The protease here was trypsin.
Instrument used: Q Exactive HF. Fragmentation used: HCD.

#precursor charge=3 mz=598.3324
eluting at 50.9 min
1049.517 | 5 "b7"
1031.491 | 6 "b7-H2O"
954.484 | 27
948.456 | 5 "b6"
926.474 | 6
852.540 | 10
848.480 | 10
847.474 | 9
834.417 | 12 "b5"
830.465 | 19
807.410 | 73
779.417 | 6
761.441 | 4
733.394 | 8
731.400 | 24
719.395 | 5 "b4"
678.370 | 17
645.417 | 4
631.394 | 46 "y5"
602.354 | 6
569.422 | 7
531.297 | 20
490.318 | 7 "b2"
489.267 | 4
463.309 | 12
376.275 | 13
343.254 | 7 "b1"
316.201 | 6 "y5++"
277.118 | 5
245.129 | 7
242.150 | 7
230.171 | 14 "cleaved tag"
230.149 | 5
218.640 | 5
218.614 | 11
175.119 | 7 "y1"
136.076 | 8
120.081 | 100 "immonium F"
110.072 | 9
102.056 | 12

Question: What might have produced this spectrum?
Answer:
1) [TMT6plex]-LFNDDNTIPFIVR (confidence 99%)

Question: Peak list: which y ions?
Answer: y1 and y5.

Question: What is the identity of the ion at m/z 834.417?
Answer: That peak, m/z 834.417, is b5: the first 5 residues (LFNDD), charge 1+.

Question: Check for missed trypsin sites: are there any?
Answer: Missed cleavages: none.

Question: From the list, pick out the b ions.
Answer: b1, b2, b4, b5, b6 and b7.